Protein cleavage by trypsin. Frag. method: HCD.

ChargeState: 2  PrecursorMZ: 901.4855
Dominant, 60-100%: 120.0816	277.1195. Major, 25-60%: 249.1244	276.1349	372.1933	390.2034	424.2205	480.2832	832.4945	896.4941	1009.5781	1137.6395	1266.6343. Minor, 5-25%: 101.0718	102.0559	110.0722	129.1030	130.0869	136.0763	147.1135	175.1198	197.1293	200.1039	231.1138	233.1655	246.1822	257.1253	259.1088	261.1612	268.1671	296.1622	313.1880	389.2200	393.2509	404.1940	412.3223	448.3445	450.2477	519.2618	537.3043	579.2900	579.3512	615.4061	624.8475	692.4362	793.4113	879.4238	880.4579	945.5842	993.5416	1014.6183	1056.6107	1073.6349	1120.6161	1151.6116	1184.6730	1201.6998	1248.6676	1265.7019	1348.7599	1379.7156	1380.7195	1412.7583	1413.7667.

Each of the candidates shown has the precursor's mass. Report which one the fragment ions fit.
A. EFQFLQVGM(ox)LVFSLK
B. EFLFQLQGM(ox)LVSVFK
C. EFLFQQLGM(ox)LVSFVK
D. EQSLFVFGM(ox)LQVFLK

C, peptide EFLFQQLGM(ox)LVSFVK. For the b and y ions, the match counts are 4 for A, 11 for B, 13 for C and 1 for D.

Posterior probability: 0.99
Marked peaks:
147.1135 y1
246.1822 y2
393.2509 y3
480.2832 y4
579.3512 y5
692.4362 y6
896.4941 y8
1009.5781 y9
1137.6395 y10
1265.7019 y11
1412.7583 y12
277.1195 b2
390.2034 b3
129.1030 y1-H2O
130.0869 y1-NH3
832.4945 y8-CH4SO
945.5842 y9-CH4SO
1073.6349 y10-CH4SO
1120.6161 y10-NH3
1201.6998 y11-CH4SO
1248.6676 y11-NH3
1348.7599 y12-CH4SO
259.1088 b2-H2O
372.1933 b3-H2O
519.2618 b4-H2O
102.0559 a1
249.1244 a2
233.1655 FL-CO internal
257.1253 QQ internal
261.1612 FL internal
276.1349 FQ internal
389.2200 LFQ internal
404.1940 FQQ internal
101.0718 imm. Q
120.0816 imm. F
1413.7667 y12 isotope